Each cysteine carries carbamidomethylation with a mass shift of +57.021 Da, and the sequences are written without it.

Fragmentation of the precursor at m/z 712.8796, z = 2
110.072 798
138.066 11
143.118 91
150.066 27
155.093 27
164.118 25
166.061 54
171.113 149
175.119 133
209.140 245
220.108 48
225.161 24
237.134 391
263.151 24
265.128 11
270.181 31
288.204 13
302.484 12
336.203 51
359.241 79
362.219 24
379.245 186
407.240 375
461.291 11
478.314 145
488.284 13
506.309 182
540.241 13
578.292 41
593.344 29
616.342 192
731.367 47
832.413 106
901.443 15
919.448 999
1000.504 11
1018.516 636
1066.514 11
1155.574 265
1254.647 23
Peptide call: GLVHVSTDQEALR
P(correct): 99%
Modifications: none
Elemental formula: C60H101N19O21
Precursor mass error: +1.9 ppm
Explained intensity: 94%
Backbone bonds with an ion: 11 of 12
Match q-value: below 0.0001
Order not fixed by the main ion series: G1-L2
Assignments: 919.448 -> y8, 110.072 -> immonium H, 1018.516 -> y9, 237.134 -> VH internal, 407.240 -> b4, 1155.574 -> y10, 209.140 -> VH-CO internal, 616.342 -> y5, 379.245 -> a4, 506.309 -> b5, 171.113 -> b2, 478.314 -> a5, 175.119 -> y1, 832.413 -> y7, 143.118 -> a2, 359.241 -> y3, 336.203 -> VHV internal, 731.367 -> y6, 578.292 -> y10(2+), 270.181 -> b3, 593.344 -> b6, 1254.647 -> y11, 901.443 -> y8-H2O, 288.204 -> y2, 488.284 -> y4, 1000.504 -> y9-H2O, 1066.514 -> b10

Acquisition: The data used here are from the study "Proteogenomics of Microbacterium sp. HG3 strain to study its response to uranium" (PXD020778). Organism: Microbacterium sp. Conditions of this sample: strain: HG3. The sample was digested using trypsin. Run on Q Exactive HF.